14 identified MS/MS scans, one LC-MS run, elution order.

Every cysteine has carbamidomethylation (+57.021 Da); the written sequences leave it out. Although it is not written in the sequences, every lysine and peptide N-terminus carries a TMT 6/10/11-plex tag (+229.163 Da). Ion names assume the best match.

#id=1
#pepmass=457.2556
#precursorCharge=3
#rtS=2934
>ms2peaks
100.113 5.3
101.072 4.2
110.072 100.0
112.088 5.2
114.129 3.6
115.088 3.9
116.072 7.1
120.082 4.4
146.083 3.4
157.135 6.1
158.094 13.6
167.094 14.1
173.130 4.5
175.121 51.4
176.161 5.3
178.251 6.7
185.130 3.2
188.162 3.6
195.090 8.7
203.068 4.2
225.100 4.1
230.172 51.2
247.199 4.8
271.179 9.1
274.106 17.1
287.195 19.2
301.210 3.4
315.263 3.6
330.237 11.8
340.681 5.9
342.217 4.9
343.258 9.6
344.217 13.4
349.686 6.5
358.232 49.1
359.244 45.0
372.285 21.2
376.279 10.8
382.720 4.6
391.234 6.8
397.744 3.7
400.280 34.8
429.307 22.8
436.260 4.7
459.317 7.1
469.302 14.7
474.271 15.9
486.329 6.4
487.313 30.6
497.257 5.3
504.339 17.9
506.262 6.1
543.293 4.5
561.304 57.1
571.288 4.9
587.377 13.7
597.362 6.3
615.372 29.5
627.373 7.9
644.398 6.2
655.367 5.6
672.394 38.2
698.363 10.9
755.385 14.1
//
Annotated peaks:
* 175.121 = y1+ +R
* 359.244 = y3+ +AL
* 474.271 = y4+ +D
* 561.304 = y5+ +S
* 698.363 = y6+ +H
* 349.686 = y6++
* 755.385 = y7+ +G
* 287.195 = b1+ +G
* 400.280 = b2+ +I
* 487.313 = b3+ +S
* 615.372 = b4+ +Q
* 672.394 = b5+ +G
* 506.262 = b8++ +HSD
* 158.094 = y1-NH3+
* 271.179 = y2-NH3+
* 342.217 = y3-NH3+
* 543.293 = y5-H2O+
* 340.681 = y6-H2O++
* 469.302 = b3-H2O+
* 597.362 = b4-H2O+
* 655.367 = b5-NH3+
* 497.257 = b8-H2O++
* 372.285 = a2+
* 459.317 = a3+
* 587.377 = a4+
* 644.398 = a5+
* 157.135 = internal-AL-CO
* 167.094 = internal-GH-CO
* 185.130 = internal-AL
* 195.090 = internal-GH
* 203.068 = internal-SD
* 225.100 = internal-HS
* 274.106 = internal-SDA
* 101.072 = immonium Q
* 110.072 = immonium H
* 112.088 = immonium R-NH3
* 230.172 = whole tag
ID: GISQGHSDALR 0.99
Mass error: +10.0 ppm | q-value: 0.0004 | Precursor neutral mass: 1368.745 Da

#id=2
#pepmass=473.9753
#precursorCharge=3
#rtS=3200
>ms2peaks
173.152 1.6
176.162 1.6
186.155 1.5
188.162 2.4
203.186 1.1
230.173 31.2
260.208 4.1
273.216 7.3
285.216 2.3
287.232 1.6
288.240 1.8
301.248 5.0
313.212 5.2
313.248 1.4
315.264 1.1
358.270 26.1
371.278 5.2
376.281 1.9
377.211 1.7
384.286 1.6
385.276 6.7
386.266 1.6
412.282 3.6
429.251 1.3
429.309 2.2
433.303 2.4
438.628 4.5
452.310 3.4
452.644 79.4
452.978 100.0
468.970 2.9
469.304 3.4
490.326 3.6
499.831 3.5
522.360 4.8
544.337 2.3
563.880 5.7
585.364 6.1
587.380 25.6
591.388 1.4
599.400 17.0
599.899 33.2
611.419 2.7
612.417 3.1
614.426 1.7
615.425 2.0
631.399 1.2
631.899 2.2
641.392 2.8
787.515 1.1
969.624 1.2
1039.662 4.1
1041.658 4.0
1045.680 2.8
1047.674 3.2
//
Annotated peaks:
* 376.281 = y1+ +K
* 433.303 = y2+ +G
* 490.326 = y3+ +G
* 587.380 = y4+ +P
* 522.360 = y6++ +VK
* 377.211 = b1+ +M(ox)
* 358.270 = y1-H2O+
* 412.282 = b2-CH4SO+
* 452.644 = p-CH4SO+++
* 230.173 = whole tag
* 452.978 = p-CH4SO+++ isotope
ID: M(ox)VKPGGK 0.90
Mass error: +10.7 ppm | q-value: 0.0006 | Precursor neutral mass: 1418.904 Da

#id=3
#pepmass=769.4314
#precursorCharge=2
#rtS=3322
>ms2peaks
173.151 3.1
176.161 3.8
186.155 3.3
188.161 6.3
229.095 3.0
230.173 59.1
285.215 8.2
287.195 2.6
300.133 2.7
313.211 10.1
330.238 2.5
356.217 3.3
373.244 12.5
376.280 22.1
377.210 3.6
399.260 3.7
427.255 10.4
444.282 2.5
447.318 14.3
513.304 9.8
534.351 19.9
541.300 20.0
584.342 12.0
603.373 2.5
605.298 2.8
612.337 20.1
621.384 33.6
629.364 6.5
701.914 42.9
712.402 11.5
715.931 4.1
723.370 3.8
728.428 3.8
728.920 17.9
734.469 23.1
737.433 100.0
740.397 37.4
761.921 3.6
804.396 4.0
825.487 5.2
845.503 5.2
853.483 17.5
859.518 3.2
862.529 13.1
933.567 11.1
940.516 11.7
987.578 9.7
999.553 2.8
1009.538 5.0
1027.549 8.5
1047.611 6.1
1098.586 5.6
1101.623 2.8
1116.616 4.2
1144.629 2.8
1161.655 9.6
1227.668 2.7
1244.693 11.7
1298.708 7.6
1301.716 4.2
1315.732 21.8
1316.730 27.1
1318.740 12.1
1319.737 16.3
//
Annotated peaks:
* 376.280 = y1+ +K
* 447.318 = y2+ +A
* 534.351 = y3+ +S
* 621.384 = y4+ +S
* 734.469 = y5+ +L
* 862.529 = y6+ +Q
* 933.567 = y7+ +A
* 1047.611 = y8+ +N
* 1161.655 = y9+ +N
* 377.210 = b1+ +M(ox)
* 605.298 = b3+ +NN
* 804.396 = b5+ +AQ
* 603.373 = y4-H2O+
* 845.503 = y6-NH3+
* 1144.629 = y9-NH3+
* 427.255 = b2-CH4SO+
* 541.300 = b3-CH4SO+
* 612.337 = b4-CH4SO+
* 740.397 = b5-CH4SO+
* 853.483 = b6-CH4SO+
* 940.516 = b7-CH4SO+
* 1027.549 = b8-CH4SO+
* 1098.586 = b9-CH4SO+
* 737.433 = p-CH4SO++
* 300.133 = internal-NNA
* 230.173 = whole tag
ID: M(ox)NNAQLSSAK 0.99
Mass error: +9.5 ppm | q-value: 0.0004 | Precursor neutral mass: 1536.848 Da

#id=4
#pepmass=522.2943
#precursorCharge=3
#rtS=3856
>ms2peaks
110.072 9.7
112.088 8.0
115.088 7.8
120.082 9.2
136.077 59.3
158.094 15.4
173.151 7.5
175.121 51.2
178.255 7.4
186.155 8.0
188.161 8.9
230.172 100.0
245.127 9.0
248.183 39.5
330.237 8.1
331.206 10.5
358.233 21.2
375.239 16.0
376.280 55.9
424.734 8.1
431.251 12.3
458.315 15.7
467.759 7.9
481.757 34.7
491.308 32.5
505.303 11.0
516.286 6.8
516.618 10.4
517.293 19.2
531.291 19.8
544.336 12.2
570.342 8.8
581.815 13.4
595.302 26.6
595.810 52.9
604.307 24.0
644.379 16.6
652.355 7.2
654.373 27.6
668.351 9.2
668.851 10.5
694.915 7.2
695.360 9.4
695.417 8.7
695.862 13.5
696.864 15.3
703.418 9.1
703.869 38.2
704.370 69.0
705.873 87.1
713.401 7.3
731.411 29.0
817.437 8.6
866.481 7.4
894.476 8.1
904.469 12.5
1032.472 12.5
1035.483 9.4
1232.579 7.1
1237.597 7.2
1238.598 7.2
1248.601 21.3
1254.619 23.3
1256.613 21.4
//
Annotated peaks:
* 376.280 = y1+ +K
* 491.308 = y2+ +D
* 654.373 = y3+ +Y
* 817.437 = y4+ +Y
* 904.469 = y5+ +S
* 358.233 = b1+ +Q
* 505.303 = b2+ +F
* 331.206 = b3++ +R
* 595.302 = b7++
* 595.810 = y7-NH3++
* 644.379 = b3-NH3+
* 731.411 = b4-NH3+
* 894.476 = b5-NH3+
* 330.237 = a1+
* 516.286 = p-H2O+++
* 516.618 = p-NH3+++
* 112.088 = immonium R-NH3
* 120.082 = immonium F
* 136.077 = immonium Y
* 230.172 = whole tag
ID: QFRSYYDK 0.99
Mass error: +10.2 ppm | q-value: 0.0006 | Precursor neutral mass: 1563.861 Da

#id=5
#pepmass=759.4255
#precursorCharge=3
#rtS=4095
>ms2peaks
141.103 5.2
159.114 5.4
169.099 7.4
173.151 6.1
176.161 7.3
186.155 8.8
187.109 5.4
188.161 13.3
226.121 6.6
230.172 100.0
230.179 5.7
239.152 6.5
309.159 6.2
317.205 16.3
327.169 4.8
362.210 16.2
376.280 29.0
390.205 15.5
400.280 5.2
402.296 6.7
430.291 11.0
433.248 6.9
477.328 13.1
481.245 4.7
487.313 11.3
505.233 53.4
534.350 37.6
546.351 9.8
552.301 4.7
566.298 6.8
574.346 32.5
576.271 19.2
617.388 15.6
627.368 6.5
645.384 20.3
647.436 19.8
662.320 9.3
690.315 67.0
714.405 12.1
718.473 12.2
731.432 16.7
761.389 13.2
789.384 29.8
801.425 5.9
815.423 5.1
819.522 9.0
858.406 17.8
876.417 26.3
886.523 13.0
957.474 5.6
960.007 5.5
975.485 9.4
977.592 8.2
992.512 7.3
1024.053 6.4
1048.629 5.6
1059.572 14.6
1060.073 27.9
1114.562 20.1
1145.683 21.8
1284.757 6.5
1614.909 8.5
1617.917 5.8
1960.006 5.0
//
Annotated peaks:
* 376.280 = y1+ +K
* 477.328 = y2+ +T
* 534.350 = y3+ +G
* 647.436 = y4+ +L
* 718.473 = y5+ +A
* 819.522 = y6+ +T
* 977.592 = y8+ +GT
* 1048.629 = y9+ +A
* 1145.683 = y10+ +P
* 886.523 = y16++
* 390.205 = b1+ +C
* 505.233 = b2+ +D
* 576.271 = b3+ +A
* 690.315 = b4+ +N
* 789.384 = b5+ +V
* 876.417 = b6+ +S
* 975.485 = b7+ +V
* 566.298 = b8++ +R
* 815.423 = b14++
* 1284.757 = y11-NH3+
* 858.406 = b6-H2O+
* 957.474 = b7-H2O+
* 1114.562 = b8-NH3+
* 362.210 = a1+
* 662.320 = a4+
* 761.389 = a5+
* 141.103 = internal-PA-CO
* 159.114 = internal-VS-CO
* 169.099 = internal-PA
* 187.109 = internal-VS
* 226.121 = internal-PAG
* 327.169 = internal-PAGT
* 230.172 = whole tag
ID: CDANVSVRPAGTTALGTK 0.99
Mass error: +8.2 ppm | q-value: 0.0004 | Precursor neutral mass: 2275.255 Da

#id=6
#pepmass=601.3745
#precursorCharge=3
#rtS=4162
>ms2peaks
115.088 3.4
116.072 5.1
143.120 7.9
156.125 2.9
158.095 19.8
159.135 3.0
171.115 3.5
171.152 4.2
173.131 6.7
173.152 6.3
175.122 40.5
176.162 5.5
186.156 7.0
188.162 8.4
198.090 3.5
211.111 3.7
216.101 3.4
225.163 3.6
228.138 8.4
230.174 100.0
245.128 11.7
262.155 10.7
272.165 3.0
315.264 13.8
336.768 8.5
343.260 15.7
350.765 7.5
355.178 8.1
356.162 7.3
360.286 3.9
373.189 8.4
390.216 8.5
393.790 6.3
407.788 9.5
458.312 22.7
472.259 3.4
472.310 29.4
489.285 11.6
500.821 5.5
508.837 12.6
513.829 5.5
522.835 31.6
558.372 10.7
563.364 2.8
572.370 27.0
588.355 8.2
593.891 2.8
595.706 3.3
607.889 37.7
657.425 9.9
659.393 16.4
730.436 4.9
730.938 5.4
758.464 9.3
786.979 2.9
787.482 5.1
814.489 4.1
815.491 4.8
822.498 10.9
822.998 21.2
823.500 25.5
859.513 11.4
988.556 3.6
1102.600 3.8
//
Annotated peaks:
* 175.122 = y1+ +R
* 262.155 = y2+ +S
* 390.216 = y3+ +Q
* 489.285 = y4+ +V
* 588.355 = y5+ +V
* 659.393 = y6+ +A
* 758.464 = y7+ +V
* 859.513 = y8+ +T
* 988.556 = y9+ +E
* 1102.600 = y10+ +N
* 730.436 = y11++ +K
* 343.260 = b1+ +L
* 350.765 = b2++ +K
* 407.788 = b3++ +N
* 472.310 = b4++ +E
* 522.835 = b5++ +T
* 572.370 = b6++ +V
* 607.889 = b7++ +A
* 657.425 = b8++ +V
* 158.095 = y1-NH3+
* 245.128 = y2-NH3+
* 373.189 = y3-NH3+
* 472.259 = y4-NH3+
* 513.829 = b5-H2O++
* 563.364 = b6-H2O++
* 315.264 = a1+
* 595.706 = p-NH3+++
* 143.120 = internal-VA-CO
* 171.115 = internal-VA
* 198.090 = internal-QS-H2O
* 216.101 = internal-QS
* 228.138 = internal-VQ
* 272.165 = internal-TVA
* 230.174 = whole tag
* 730.938 = y11++ isotope
ID: LKNETVAVVQSR 0.99
Mass error: +10.5 ppm | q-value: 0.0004 | Precursor neutral mass: 1801.102 Da

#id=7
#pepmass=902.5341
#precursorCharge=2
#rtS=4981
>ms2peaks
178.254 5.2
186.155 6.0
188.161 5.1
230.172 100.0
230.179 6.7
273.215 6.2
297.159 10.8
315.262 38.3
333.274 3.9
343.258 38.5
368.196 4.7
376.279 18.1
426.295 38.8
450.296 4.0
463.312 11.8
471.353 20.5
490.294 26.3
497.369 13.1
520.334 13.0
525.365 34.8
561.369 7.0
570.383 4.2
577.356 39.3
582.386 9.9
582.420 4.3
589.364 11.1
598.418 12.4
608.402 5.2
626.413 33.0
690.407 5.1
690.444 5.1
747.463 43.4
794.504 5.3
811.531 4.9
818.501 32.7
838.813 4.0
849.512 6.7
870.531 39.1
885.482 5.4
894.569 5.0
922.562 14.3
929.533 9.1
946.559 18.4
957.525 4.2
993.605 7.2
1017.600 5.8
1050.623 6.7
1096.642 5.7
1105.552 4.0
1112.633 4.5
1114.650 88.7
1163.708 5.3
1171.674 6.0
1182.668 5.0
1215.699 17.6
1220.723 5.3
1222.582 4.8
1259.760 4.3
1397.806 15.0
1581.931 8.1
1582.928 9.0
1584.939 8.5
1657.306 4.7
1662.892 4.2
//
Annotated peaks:
* 376.279 = y1+ +K
* 463.312 = y2+ +S
* 520.334 = y3+ +G
* 577.356 = y4+ +G
* 690.444 = y5+ +L
* 747.463 = y6+ +G
* 818.501 = y7+ +A
* 946.559 = y8+ +Q
* 1017.600 = y9+ +A
* 1114.650 = y10+ +P
* 1215.699 = y11+ +T
* 343.258 = b1+ +L
* 490.294 = b2+ +M(ox)
* 589.364 = b3+ +V
* 690.407 = b4+ +T
* 929.533 = y8-NH3+
* 1096.642 = y10-H2O+
* 1397.806 = y13-CH4SO+
* 426.295 = b2-CH4SO+
* 525.365 = b3-CH4SO+
* 626.413 = b4-CH4SO+
* 794.504 = b6-CH4SO+
* 922.562 = b7-CH4SO+
* 993.605 = b8-CH4SO+
* 1050.623 = b9-CH4SO+
* 1163.708 = b10-CH4SO+
* 315.262 = a1+
* 561.369 = a3+
* 870.531 = p-CH4SO++
* 297.159 = internal-PAQ
* 368.196 = internal-PAQA
* 230.172 = whole tag
ID: LM(ox)VTPAQAGLGGSK 0.99
Mass error: +11.4 ppm | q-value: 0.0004 | Precursor neutral mass: 1803.054 Da

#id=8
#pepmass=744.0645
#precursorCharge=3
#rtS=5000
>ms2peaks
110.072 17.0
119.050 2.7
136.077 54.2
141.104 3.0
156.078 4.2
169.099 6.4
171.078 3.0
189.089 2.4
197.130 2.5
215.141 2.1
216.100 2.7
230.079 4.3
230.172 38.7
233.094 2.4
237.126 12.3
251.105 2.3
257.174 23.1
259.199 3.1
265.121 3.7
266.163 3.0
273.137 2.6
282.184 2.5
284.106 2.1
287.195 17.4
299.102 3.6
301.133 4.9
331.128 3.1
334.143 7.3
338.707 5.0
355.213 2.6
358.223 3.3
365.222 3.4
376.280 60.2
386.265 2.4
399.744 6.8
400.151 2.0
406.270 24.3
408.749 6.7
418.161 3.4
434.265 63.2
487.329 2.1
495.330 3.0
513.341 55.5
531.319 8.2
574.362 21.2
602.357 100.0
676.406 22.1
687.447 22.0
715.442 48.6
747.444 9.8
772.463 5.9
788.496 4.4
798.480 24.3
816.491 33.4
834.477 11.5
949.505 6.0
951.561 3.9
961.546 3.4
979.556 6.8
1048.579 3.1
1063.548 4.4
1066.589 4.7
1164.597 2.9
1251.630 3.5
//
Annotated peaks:
* 376.280 = y1+ +K
* 513.341 = y2+ +H
* 257.174 = y2++
* 676.406 = y3+ +Y
* 338.707 = y3++
* 747.444 = y4+ +A
* 834.477 = y5+ +S
* 949.505 = y6+ +D
* 1063.548 = y7+ +N
* 1164.597 = y8+ +T
* 1251.630 = y9+ +S
* 287.195 = b1+ +G
* 434.265 = b2+ +F
* 531.319 = b3+ +P
* 602.357 = b4+ +A
* 715.442 = b5+ +I
* 816.491 = b6+ +T
* 979.556 = b7+ +Y
* 1066.589 = b8+ +S
* 495.330 = y2-H2O+
* 798.480 = b6-H2O+
* 961.546 = b7-H2O+
* 1048.579 = b8-H2O+
* 259.199 = a1+
* 406.270 = a2+
* 574.362 = a4+
* 687.447 = a5+
* 788.496 = a6+
* 951.561 = a7+
* 141.104 = internal-PA-CO
* 169.099 = internal-PA
* 171.078 = internal-ST-H2O
* 189.089 = internal-ST
* 197.130 = internal-IT-H2O
* 215.141 = internal-IT
* 216.100 = internal-TN
* 230.079 = internal-ND
* 233.094 = internal-YS-H2O
* 237.126 = internal-TY-CO
* 251.105 = internal-YS
* 265.121 = internal-TY
* 273.137 = internal-YH-CO
* 282.184 = internal-PAI
* 301.133 = internal-YH
* 331.128 = internal-TND
* 418.161 = internal-STND
* 110.072 = immonium H
* 136.077 = immonium Y
* 230.172 = whole tag
ID: GFPAITYSTNDSAYHK 0.99
Mass error: +11.0 ppm | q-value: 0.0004 | Precursor neutral mass: 2229.172 Da

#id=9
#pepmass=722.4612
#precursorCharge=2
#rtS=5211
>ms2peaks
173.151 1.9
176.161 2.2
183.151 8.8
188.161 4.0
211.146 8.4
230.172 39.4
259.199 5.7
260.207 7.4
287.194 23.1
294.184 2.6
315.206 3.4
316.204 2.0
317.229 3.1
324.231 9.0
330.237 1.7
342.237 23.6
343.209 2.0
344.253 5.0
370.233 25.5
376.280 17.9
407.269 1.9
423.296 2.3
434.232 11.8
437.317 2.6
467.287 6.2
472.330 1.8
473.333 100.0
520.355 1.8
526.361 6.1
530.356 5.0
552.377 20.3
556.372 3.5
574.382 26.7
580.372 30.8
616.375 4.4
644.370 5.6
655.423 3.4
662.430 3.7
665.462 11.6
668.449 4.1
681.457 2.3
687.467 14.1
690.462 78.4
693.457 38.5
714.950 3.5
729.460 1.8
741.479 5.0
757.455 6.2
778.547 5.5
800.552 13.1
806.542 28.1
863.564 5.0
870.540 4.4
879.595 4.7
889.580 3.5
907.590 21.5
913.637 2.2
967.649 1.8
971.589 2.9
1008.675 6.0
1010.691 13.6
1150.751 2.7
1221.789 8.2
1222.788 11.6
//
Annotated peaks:
* 376.280 = y1+ +K
* 473.333 = y2+ +P
* 574.382 = y3+ +T
* 687.467 = y4+ +L
* 800.552 = y5+ +L
* 913.637 = y6+ +I
* 1010.691 = y7+ +P
* 287.194 = b1+ +G
* 434.232 = b2+ +M(ox)
* 644.370 = b4+ +PI
* 757.455 = b5+ +L
* 870.540 = b6+ +L
* 971.589 = b7+ +T
* 556.372 = y3-H2O+
* 370.233 = b2-CH4SO+
* 467.287 = b3-CH4SO+
* 580.372 = b4-CH4SO+
* 693.457 = b5-CH4SO+
* 806.542 = b6-CH4SO+
* 907.590 = b7-CH4SO+
* 259.199 = a1+
* 616.375 = a4+
* 729.460 = a5+
* 690.462 = p-CH4SO++
* 324.231 = internal-PIL
* 437.317 = internal-PILL
* 230.172 = whole tag
ID: GM(ox)PILLTPK 0.99
Mass error: +9.8 ppm | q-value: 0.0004 | Precursor neutral mass: 1442.908 Da

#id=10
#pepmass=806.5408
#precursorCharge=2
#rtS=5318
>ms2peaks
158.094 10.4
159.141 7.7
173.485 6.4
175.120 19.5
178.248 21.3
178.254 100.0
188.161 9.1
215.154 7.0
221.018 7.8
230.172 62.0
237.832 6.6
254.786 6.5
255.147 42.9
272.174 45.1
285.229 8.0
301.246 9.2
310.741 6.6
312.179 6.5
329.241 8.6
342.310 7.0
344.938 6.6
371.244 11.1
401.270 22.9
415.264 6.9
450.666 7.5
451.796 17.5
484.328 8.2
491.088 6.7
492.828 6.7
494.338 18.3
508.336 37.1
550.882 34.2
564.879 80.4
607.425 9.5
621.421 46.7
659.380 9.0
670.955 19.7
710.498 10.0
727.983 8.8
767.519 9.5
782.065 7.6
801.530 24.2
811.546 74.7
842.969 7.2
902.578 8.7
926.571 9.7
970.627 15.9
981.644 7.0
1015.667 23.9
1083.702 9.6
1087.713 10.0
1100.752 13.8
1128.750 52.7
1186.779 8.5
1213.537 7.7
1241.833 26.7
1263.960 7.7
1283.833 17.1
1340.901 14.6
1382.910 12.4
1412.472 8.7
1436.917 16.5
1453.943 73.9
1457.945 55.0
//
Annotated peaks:
* 175.120 = y1+ +R
* 272.174 = y2+ +P
* 371.244 = y3+ +V
* 484.328 = y4+ +I
* 710.498 = y6+ +LL
* 811.546 = y7+ +T
* 926.571 = y8+ +D
* 1283.833 = y9+ +K
* 329.241 = b1+ +V
* 801.530 = b3+ +KD
* 902.578 = b4+ +T
* 1015.667 = b5+ +L
* 508.336 = b5++
* 1128.750 = b6+ +L
* 564.879 = b6++
* 1241.833 = b7+ +I
* 621.421 = b7++
* 1340.901 = b8+ +V
* 670.955 = b8++
* 158.094 = y1-NH3+
* 255.147 = y2-NH3+
* 301.246 = a1+
* 1100.752 = a6+
* 230.172 = whole tag
ID: VKDTLLIVPR 0.99
Mass error: +11.2 ppm | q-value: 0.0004 | Precursor neutral mass: 1611.067 Da

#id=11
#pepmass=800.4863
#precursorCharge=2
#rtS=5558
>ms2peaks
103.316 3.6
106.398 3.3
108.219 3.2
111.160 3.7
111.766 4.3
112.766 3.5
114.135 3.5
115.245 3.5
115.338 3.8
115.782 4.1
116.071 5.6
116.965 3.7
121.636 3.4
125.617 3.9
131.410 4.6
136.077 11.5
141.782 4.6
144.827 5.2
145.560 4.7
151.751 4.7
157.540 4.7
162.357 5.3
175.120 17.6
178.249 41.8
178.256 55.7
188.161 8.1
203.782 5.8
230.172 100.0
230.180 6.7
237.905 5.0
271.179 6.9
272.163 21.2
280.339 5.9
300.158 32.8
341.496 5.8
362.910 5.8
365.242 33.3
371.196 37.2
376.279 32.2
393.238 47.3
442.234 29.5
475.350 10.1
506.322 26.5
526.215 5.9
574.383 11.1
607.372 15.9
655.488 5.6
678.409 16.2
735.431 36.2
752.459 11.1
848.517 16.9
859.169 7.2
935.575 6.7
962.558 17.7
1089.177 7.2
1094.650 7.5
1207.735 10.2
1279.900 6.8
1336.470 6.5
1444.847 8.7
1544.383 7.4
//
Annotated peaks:
* 376.279 = y1+ +K
* 475.350 = y2+ +V
* 752.459 = y4+ +NY
* 1094.650 = y8+
* 1207.735 = y9+ +L
* 393.238 = b1+ +Y
* 506.322 = b2+ +L
* 607.372 = b3+ +T
* 678.409 = b4+ +A
* 735.431 = b5+ +G
* 848.517 = b6+ +I
* 962.558 = b7+ +N
* 365.242 = a1+
* 136.077 = immonium Y
* 230.172 = whole tag
ID: YLTAGINYVK 0.99
Mass error: +8.9 ppm | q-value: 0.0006 | Precursor neutral mass: 1598.958 Da

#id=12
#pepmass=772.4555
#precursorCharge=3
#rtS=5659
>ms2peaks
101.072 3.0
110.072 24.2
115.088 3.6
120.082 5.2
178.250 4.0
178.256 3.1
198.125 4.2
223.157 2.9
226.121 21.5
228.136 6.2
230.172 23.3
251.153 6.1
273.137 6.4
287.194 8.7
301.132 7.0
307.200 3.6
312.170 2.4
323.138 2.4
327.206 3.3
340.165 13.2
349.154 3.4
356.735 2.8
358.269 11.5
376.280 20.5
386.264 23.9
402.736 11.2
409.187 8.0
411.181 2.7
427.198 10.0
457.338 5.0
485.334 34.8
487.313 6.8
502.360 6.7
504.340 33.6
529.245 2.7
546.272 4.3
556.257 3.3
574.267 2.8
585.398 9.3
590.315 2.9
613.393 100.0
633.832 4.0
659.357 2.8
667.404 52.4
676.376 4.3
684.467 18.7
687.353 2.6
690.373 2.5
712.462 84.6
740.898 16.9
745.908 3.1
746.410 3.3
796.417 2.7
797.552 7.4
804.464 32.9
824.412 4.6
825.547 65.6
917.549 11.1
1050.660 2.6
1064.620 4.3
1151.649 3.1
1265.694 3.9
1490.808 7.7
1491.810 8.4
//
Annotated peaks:
* 376.280 = y1+ +K
* 504.340 = y2+ +Q
* 667.404 = y3+ +Y
* 804.464 = y4+ +H
* 402.736 = y4++
* 917.549 = y5+ +L
* 1064.620 = y6+ +F
* 1151.649 = y7+ +S
* 1265.694 = y8+ +N
* 1490.808 = y10+ +PQ
* 745.908 = y10++
* 287.194 = b1+ +G
* 386.264 = b2+ +V
* 485.334 = b3+ +V
* 613.393 = b4+ +Q
* 712.462 = b5+ +V
* 825.547 = b6+ +I
* 1050.660 = b8+ +PQ
* 487.313 = y2-NH3+
* 358.269 = a2+
* 457.338 = a3+
* 585.398 = a4+
* 684.467 = a5+
* 797.552 = a6+
* 198.125 = internal-PQ-CO
* 223.157 = internal-LH-CO
* 226.121 = internal-PQ
* 228.136 = internal-VQ
* 251.153 = internal-LH
* 273.137 = internal-HY-CO
* 301.132 = internal-HY
* 327.206 = internal-VVQ
* 340.165 = internal-PQN
* 349.154 = internal-NSF
* 427.198 = internal-PQNS
* 574.267 = internal-PQNSF
* 687.353 = internal-PQNSFL
* 101.072 = immonium Q
* 110.072 = immonium H
* 120.082 = immonium F
* 230.172 = whole tag
* 746.410 = y10++ isotope
* 1491.810 = y10+ isotope
ID: GVVQVIPQNSFLHYQK 0.99
Mass error: +10.5 ppm | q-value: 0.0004 | Precursor neutral mass: 2314.345 Da

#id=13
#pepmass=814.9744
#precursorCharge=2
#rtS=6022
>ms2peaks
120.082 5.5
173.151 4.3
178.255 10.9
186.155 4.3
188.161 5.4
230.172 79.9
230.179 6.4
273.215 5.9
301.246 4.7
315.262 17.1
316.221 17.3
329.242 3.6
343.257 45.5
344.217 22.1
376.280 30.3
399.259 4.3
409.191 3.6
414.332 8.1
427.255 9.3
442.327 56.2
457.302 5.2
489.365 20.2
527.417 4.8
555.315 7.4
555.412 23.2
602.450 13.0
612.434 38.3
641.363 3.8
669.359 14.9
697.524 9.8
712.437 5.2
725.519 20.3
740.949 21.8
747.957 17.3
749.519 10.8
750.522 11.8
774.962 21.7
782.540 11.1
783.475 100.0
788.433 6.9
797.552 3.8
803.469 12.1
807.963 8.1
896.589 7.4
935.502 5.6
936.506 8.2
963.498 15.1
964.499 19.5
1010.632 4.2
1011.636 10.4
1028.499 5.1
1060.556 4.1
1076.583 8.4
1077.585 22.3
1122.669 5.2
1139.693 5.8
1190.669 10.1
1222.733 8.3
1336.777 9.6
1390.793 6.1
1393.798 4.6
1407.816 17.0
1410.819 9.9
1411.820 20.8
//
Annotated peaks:
* 376.280 = y1+ +K
* 489.365 = y2+ +L
* 602.450 = y3+ +L
* 749.519 = y4+ +F
* 896.589 = y5+ +F
* 1010.632 = y6+ +N
* 344.217 = b1+ +N
* 427.255 = b2-CH4SO+
* 555.315 = b3-CH4SO+
* 669.359 = b4-CH4SO+
* 963.498 = b6-CH4SO+
* 1076.583 = b7-CH4SO+
* 316.221 = a1+
* 120.082 = immonium F
* 230.172 = whole tag
ID: NM(ox)QNFFLLK 0.90
Mass error: +11.1 ppm | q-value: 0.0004 | Precursor neutral mass: 1627.934 Da

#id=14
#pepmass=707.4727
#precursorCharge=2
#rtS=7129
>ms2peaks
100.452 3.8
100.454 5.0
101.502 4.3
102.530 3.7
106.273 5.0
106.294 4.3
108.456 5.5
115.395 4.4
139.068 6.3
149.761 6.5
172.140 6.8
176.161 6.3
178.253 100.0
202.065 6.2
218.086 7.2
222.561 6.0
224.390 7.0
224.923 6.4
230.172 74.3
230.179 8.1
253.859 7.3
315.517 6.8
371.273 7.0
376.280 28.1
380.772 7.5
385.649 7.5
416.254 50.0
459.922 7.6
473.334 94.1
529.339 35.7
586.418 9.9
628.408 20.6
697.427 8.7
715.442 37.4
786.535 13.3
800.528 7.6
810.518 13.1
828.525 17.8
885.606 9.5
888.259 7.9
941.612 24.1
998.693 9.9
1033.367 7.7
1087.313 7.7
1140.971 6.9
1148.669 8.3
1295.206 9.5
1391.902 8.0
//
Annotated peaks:
* 376.280 = y1+ +K
* 473.334 = y2+ +P
* 586.418 = y3+ +L
* 786.535 = y5+ +SI
* 885.606 = y6+ +V
* 998.693 = y7+ +L
* 416.254 = b1+ +W
* 529.339 = b2+ +L
* 628.408 = b3+ +V
* 715.442 = b4+ +S
* 828.525 = b5+ +I
* 941.612 = b6+ +L
* 697.427 = b4-H2O+
* 810.518 = b5-H2O+
* 800.528 = a5+
* 230.172 = whole tag
ID: WLVSILPK 0.99
Mass error: +10.4 ppm | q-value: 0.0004 | Precursor neutral mass: 1412.931 Da

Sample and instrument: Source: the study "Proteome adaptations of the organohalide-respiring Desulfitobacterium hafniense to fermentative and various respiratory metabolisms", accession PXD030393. Material from Desulfitobacterium hafniense DCB-2 was analysed. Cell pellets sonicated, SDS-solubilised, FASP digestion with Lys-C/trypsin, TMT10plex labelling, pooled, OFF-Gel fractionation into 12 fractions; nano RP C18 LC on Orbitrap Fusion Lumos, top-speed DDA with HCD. Sample details: strain: DCB-2; material: cells; extract: OFF-Gel peptide fraction; fraction: 12. Cleavage enzyme: trypsin. How were the spectra acquired? On Orbitrap Fusion Lumos, using HCD.